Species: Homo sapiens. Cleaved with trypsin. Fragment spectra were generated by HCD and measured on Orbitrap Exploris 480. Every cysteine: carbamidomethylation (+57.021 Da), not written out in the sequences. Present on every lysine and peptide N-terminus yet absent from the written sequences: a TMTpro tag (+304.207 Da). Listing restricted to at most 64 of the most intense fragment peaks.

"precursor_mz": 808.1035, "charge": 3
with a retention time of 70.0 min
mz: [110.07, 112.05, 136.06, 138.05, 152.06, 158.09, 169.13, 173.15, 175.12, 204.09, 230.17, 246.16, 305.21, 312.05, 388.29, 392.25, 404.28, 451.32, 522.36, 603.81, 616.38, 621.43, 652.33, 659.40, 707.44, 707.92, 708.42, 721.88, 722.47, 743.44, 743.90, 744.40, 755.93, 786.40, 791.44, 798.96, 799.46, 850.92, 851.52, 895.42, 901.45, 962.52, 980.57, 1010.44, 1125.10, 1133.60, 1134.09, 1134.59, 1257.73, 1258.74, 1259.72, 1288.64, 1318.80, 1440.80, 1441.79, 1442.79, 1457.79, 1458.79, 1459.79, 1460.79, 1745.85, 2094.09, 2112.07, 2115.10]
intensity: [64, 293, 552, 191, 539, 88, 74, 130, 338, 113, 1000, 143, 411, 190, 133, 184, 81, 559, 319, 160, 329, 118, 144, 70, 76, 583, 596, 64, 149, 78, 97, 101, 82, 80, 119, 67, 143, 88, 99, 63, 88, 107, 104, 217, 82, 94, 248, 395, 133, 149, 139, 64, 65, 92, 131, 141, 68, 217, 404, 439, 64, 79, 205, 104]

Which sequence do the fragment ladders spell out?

The precursor m/z of 808.1035 at charge 3+ translates to a neutral mass of 2421.289 Da.

y-ion series, C-terminus onward, starting at 19.018 (water plus a proton):
y1 451.32: +432.30 = K(+304.21)
y2 522.36: +71.04 = A
y3 621.43: +99.07 = V
y4 722.47: +101.04 = T
y5 851.52: +129.05 = E
y6 980.57: +129.05 = E
From the last y ion to the whole peptide (MH+): 1441.73 = a gap, left open

b series | from N-terminus | start H+ (1.007):
b1 392.25: +391.24 = S with the terminal +304.21
b3 652.33: +260.08 = maybe E + M; order not shown
b5 895.42: +243.09 = maybe D + Q, or E + N, or G + W; order not shown
b6 1010.44: +115.02 = D

b 1010.44 plus y 980.57 differs from the neutral mass plus two protons by 432.29 = K(+304.21)

Partial sequence: S(260.08 Da)(243.09 Da)DKEETVAK.

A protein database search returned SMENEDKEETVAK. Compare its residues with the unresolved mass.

260.08: ME, 260.083 by calculation
243.09: NE, 243.086 by calculation
Whole peptide: calculated 2421.288 Da, measured 2421.289.

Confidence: 99%
Assignments: y1 at 451.32 | cleaved tag at 305.21 | y2 at 522.36 | b6 at 1010.44 | b1 at 392.25 | y4 at 722.47 | b3 at 652.33 | y3 at 621.43 | y6 at 980.57 | y5 at 851.52 | b10²⁺ at 901.45 | b9²⁺ at 850.92 | y8-NH3²⁺ at 755.93 | b8²⁺ at 786.40 | b7²⁺ at 721.88 | b5 at 895.42